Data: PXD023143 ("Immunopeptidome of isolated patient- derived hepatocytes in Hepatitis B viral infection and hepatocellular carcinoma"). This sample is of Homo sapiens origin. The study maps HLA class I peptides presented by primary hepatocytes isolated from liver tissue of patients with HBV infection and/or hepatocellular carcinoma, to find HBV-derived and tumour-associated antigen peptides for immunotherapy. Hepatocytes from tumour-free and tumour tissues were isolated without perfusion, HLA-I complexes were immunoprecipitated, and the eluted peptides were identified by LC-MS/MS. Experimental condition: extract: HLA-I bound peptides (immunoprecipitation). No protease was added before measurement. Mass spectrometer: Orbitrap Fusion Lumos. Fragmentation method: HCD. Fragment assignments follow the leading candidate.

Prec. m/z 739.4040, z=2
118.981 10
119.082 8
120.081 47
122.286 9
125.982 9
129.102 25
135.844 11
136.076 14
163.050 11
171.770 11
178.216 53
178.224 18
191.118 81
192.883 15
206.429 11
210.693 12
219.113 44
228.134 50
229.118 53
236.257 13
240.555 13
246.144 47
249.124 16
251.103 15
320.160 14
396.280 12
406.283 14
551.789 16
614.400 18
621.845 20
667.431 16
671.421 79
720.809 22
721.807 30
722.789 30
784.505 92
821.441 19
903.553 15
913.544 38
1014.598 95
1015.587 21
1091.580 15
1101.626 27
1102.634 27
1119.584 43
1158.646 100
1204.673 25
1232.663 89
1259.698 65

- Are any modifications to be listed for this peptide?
  No.

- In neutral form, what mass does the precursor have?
  The expression (m/z − 1.00728) × 2 evaluates to 1476.793 Da.

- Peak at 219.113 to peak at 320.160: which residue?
  The interval measures 101.047 and matches threonine (T), residue mass 101.048.

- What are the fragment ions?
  {"1158.646": "y11", "1014.598": "y9", "784.505": "y7", "1232.663": "b12", "191.118": "a2", "671.421": "y6", "1259.698": "y12", "229.118": "y2-NH3", "228.134": "y2-H2O", "120.081": "imm F", "246.144": "y2", "219.113": "b2", "1119.584": "b11", "913.544": "y8", "1102.634": "y10 13C", "1101.626": "y10", "1204.673": "a12", "621.845": "y12-NH3(2+)", "614.400": "y5", "249.124": "FT internal", "1091.580": "a11", "320.160": "b3"}

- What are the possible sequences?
  AFTGSTEIGRVIQV
Confidence in the match: firm
Close rivals: n/a

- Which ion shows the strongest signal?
  It is y11 at m/z 1158.646: the last 11 residues (GSTEIGRVIQV), charge 1+.

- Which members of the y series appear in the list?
  y2, y5, y6, y7, y8, y9, y10, y11 and y12.